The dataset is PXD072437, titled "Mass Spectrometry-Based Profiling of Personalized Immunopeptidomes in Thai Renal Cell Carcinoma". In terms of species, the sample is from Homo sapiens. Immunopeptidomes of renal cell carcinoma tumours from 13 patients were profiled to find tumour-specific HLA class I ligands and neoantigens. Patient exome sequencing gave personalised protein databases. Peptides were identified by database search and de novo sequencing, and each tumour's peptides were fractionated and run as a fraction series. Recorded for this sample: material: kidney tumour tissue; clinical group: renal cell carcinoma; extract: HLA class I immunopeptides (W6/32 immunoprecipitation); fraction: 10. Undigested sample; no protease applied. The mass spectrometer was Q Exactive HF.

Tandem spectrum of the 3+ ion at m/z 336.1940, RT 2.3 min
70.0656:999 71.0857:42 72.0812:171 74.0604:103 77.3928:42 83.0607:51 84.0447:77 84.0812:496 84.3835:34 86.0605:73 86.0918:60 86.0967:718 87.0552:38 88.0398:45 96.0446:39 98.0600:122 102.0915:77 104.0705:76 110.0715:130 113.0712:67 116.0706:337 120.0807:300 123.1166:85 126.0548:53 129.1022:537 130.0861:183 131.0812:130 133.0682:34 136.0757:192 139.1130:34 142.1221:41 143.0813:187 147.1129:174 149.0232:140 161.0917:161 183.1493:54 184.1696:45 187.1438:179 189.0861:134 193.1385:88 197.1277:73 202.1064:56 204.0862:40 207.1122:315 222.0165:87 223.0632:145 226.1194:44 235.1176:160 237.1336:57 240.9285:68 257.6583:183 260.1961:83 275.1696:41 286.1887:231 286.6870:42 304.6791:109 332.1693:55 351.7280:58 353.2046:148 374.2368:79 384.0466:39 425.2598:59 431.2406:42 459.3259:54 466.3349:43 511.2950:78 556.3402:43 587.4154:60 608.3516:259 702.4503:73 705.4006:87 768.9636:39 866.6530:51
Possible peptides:
1. STIPPHVQK	99%
Molecular formula: C45H75N13O13
Precursor error: -0.6 ppm
Intensity explained: 50%
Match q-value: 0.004
Protein: TGF-beta receptor type-2 (TGFBR2, P37173)
Protein's organism: Homo sapiens
Residues the ladder does not order: S1-T2
Fragment annotation: imm P (70.07), imm V (72.08), y1^2 (74.06), imm Q-NH3 (84.04), imm K-NH3 (84.08), imm L/I (86.10), imm H (110.07), y1-H2O (129.10), y1-NH3 (130.09), y1 (147.11), a2 (161.09), b2 (189.09), y2 (275.17), y5^2 (304.68), int PPH (332.17), y6^2 (353.20), y3 (374.24), int PPHV (431.24), y4 (511.30), y5 (608.35), y6 (705.40)